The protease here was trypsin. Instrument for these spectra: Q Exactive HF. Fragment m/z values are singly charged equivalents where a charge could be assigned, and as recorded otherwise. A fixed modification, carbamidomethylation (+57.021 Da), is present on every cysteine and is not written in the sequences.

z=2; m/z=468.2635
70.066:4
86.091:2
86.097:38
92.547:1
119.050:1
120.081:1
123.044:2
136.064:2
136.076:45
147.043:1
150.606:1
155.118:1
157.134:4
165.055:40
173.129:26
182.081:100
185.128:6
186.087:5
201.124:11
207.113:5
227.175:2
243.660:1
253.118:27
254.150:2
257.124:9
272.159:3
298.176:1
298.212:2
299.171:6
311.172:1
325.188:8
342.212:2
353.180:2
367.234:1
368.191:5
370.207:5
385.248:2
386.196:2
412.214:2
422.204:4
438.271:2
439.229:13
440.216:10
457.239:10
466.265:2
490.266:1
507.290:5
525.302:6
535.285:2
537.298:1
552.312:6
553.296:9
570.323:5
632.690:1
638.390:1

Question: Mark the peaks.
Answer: 182.08 is y1 +Y | 253.12 is y2 +A | 201.12 is b2 +SL | 272.16 is b3 +A | 386.20 is b4 +N | 457.24 is b5 +A | 570.32 is b6 +L | 254.15 is b3-H2O | 368.19 is b4-H2O | 439.23 is b5-H2O | 440.22 is b5-NH3 | 552.31 is b6-H2O | 553.30 is b6-NH3 | 173.13 is a2 | 157.13 is LA-CO internal | 185.13 is LA internal | 186.09 is AN internal | 227.18 is LL internal | 257.12 is ANA internal | 298.21 is ALL internal | 299.17 is LAN internal | 370.21 is LANA internal | 86.10 is L/I immonium | 136.08 is Y immonium

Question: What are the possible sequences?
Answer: SLANALLAY (confidence 0.99)

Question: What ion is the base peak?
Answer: The ion observed at m/z 182.081 is y1. It represents the last residue (Y), charge 1+.

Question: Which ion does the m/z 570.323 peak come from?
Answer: Ion b6 is the peak at m/z 570.323: the first 6 residues (SLANAL), charge 1+.

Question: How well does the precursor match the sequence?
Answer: Theory gives m/z 468.2635; the error is then +0.1 ppm.